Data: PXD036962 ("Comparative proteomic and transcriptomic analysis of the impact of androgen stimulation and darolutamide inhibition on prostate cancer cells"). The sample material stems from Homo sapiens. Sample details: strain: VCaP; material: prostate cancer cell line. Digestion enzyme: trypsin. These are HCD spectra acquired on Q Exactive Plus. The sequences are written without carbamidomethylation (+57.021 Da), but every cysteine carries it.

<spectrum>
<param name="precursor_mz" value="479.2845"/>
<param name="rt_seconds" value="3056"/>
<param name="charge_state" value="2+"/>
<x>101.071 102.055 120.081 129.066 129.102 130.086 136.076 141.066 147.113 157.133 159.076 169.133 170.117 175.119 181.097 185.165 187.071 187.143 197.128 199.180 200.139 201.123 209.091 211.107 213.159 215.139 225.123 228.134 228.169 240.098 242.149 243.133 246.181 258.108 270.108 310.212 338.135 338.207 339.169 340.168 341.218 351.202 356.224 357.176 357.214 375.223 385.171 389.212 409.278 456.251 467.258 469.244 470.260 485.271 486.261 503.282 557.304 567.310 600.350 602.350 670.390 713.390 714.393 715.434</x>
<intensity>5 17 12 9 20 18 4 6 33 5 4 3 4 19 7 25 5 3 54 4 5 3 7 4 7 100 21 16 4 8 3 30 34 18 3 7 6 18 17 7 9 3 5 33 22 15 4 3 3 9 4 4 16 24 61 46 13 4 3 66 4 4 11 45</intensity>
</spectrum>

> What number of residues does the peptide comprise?
The peptide has 8 residues.

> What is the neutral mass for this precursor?
The m/z less the proton mass (1.00728), all multiplied by 2, is 956.554 Da.

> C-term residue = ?
Lysine (K).

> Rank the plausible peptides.
ELLVQEVK
How sure: almost certain

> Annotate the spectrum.
101.071 → Q immonium
102.055 → a(1)
129.102 → y(1)-18
130.086 → y(1)-17
147.113 → y(1)
185.165 → internal-LV-28
200.139 → internal-VQ-28
213.159 → internal-LV
215.139 → a(2)
225.123 → b(2)-18
228.134 → internal-VQ
228.169 → y(2)-18
240.098 → internal-QE-18
243.133 → b(2)
246.181 → y(2)
258.108 → internal-QE
338.207 → b(3)-18
341.218 → internal-LVQ
357.214 → y(3)-18
375.223 → y(3)
485.271 → y(4)-18
486.261 → y(4)-17
503.282 → y(4)
602.350 → y(5)
715.434 → y(6)
Likely also present: ELNLPVDR (2+), giving y(1) 175.119, b(3) 357.176, y(3) 389.212, b(4) 470.260, b(5) 567.310, y(6) 713.390